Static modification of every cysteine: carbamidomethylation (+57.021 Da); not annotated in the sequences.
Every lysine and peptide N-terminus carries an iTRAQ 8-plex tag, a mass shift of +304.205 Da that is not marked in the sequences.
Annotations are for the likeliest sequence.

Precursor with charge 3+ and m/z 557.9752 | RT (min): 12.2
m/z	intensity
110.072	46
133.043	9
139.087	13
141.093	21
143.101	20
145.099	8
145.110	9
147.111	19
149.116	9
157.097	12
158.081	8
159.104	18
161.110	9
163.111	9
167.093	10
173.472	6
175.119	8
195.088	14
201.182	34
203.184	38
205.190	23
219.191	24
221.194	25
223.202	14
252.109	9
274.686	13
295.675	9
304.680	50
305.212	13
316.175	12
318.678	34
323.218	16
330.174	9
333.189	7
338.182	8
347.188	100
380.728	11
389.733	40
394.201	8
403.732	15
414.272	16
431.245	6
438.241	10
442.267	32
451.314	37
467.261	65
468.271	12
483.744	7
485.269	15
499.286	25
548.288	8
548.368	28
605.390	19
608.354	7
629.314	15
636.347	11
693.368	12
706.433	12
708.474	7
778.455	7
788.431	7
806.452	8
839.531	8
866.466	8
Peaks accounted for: y1+ +K (451.314); y2+ +P (548.368); y2++ (274.686); y3+ +G (605.390); y4+ +T (706.433); y5+ +C (866.466); b1+ +H (442.267); b2+ +G (499.286); b3+ +H (636.347); b3++ (318.678); b4+ +G (693.368); b4++ (347.188); b5+ +I (806.452); b5++ (403.732); b6++ +C (483.744); b4-H2O++ (338.182); a1+ (414.272); a3+ (608.354); a5+ (778.455); int(GHG) (252.109); H immonium (110.072); C(cam) immonium (133.043); intact tag (305.212)
Sequence: HGHGICTGPK
Probability correct: 98%
Mods: only the fixed ones
Theoretical neutral mass: 1670.9136 Da
Precursor neutral mass: 1670.904 Da
Residues whose order the peaks leave open: none

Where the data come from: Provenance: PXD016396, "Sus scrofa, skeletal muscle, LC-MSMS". Organism of origin: Sus scrofa domesticus. Muscle lysed in SDS/urea buffer with PMSF, reduced with TCEP, alkylated with iodoacetamide, trypsin digested, iTRAQ 8-plex labelled, pooled and fractionated; nano-LC-MS/MS on an Orbitrap instrument. Experimental condition: run type: fraction series; strain: Duroc x Landrace x Large White crossbred; material: longissimus dorsi skeletal muscle; multiplexed diets: control (1.31% lysine), lysine deficiency (0.83% lysine), lysine rescue, pooled reference; fraction: 14. The protease used was trypsin. Peptides were fragmented with HCD and the spectra were recorded on Orbitrap Fusion.